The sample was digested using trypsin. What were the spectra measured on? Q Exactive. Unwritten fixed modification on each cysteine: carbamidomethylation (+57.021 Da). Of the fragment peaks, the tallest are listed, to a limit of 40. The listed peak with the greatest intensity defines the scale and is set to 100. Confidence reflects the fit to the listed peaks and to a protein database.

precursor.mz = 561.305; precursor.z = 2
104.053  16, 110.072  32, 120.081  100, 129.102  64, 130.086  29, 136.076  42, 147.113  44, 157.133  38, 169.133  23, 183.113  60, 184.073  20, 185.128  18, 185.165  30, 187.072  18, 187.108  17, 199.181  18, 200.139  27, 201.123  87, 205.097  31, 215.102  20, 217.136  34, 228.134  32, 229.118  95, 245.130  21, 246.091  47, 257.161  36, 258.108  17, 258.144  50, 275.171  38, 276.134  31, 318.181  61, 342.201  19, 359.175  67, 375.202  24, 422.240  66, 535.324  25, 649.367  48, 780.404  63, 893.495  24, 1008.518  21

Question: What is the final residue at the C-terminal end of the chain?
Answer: K, that is, lysine.

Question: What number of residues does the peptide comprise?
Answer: Residues: 9.

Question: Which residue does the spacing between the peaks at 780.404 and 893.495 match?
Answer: Spacing 113.091 -> leucine or isoleucine (L/I), residue mass 113.084.

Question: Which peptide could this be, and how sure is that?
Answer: LDIMNLFQK [very strong]

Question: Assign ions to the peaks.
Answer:
y1 147.113
y2 275.171
y3 422.240
y4 535.324
y5 649.367
y6 780.404
y7 893.495
y8 1008.518
b2 229.118
b3 342.201
y1-H2O 129.102
y1-NH3 130.086
y2-H2O 257.161
y2-NH3 258.144
a2 201.123
int(NL-CO) 200.139
int(IM-CO) 217.136
int(NL) 228.134
int(IM) 245.130
int(MN) 246.091
int(FQ) 276.134
int(IMN) 359.175
int(NLF) 375.202
immonium M 104.053
immonium F 120.081

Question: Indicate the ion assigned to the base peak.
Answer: That peak, m/z 120.081, is immonium F: the immonium ion of phenylalanine.